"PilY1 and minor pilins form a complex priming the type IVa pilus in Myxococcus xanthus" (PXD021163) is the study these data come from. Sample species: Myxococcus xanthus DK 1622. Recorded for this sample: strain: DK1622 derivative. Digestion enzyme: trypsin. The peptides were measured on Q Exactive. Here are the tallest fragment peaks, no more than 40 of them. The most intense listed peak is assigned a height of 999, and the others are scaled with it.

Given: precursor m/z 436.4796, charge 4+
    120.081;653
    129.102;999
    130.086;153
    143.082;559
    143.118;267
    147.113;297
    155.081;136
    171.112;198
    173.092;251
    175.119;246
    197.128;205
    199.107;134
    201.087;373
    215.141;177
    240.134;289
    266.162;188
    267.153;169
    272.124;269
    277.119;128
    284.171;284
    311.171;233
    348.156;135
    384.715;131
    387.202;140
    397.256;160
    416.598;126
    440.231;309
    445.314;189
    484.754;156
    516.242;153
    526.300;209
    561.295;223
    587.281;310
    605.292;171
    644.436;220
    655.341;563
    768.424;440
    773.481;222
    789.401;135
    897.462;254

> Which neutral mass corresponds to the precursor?
The calculation (m/z − 1.00728) × 4 returns 1741.889 Da.

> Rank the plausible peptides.
EKFEAVAAEIEELHK, 0.99

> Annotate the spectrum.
{"F immonium": 120.08, "y1-18": 129.10, "y1-17": 130.09, "internal AA": 143.08, "internal AV-28": 143.12, "y1": 147.11, "internal AV": 171.11, "internal EA-28": 173.09, "internal EA": 201.09, "b2-18": 240.13, "y2-18": 266.16, "internal AAE": 272.12, "internal FE": 277.12, "y2": 284.17, "internal FEA": 348.16, "y6^2+": 384.72, "b3-18": 387.20, "y3": 397.26, "y7-18^2+": 440.23, "y8^2+": 484.75, "b4-18": 516.24, "y4": 526.30, "y10-17^2+": 561.30, "b5-18": 587.28, "b5": 605.29, "y5": 655.34, "y6": 768.42, "y7": 897.46}

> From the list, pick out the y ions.
y1, y2, y3, y4, y5, y6, y7 and y8.

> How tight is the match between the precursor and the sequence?
Theory gives m/z 436.4794; the error is then +0.4 ppm.